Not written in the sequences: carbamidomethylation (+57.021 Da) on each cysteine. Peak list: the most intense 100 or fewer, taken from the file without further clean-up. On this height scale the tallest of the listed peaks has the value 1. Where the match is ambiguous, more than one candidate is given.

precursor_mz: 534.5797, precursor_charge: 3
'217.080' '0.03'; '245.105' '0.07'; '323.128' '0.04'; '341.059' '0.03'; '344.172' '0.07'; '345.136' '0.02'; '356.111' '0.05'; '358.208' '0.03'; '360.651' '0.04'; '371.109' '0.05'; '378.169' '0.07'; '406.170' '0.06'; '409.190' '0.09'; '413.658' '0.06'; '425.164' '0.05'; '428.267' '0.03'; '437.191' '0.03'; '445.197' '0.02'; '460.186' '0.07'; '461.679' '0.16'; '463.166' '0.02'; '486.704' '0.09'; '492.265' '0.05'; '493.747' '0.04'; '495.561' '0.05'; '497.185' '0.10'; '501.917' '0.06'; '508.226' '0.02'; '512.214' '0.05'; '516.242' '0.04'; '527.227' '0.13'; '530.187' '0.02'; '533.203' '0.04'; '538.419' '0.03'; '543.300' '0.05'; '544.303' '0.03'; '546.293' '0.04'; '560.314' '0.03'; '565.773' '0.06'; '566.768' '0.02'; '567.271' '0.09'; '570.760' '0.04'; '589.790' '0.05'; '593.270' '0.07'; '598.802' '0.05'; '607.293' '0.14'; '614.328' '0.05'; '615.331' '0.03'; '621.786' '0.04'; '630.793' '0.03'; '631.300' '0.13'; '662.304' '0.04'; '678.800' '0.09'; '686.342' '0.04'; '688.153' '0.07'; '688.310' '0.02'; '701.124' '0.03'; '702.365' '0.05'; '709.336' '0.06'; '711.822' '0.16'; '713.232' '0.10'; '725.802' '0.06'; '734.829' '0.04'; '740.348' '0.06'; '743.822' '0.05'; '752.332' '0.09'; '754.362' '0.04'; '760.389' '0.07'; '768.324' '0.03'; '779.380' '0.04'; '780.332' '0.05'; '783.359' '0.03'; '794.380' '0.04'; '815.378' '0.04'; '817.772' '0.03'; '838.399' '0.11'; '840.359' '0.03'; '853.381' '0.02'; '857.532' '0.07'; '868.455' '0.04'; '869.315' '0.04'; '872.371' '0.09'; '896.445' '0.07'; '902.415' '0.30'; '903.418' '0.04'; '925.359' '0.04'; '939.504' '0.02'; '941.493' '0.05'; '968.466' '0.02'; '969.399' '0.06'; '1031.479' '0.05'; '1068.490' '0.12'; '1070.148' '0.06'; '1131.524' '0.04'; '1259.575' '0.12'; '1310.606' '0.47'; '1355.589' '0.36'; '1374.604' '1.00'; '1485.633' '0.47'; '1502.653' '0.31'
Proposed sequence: VQDEVESHADGM[Oxidation]LR - near certain, 99%
Modified residues: oxidation on M12 | Elemental formula: C64H104N20O26S | Calculated mass: 1600.7151 Da | Bond coverage: 9 of 13 | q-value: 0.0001 | Neutral mass: 1600.717 Da
Fragment matches: 1374.604 is y12; 1485.633 is y13-NH3; 1310.606 is y12-CH4SO; 1502.653 is y13; 902.415 is y8; 607.293 is y5; 1259.575 is y11; 678.800 is y12-H2O 2+; 565.773 is y10 2+; 614.328 is y6-CH4SO; 1031.479 is y9; 492.265 is y4; 516.242 is y9 2+; 621.786 is y11-NH3 2+; 815.378 is y7; 903.418 is y8 iso1; 428.267 is y4-CH4SO; 615.331 is y6-CH4SO iso1; 445.197 is int. EVES

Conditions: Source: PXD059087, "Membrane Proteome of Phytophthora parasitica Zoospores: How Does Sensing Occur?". The sample was obtained from Phytophthora nicotianae. The sample was digested using trypsin. Spectrometer: timsTOF Pro.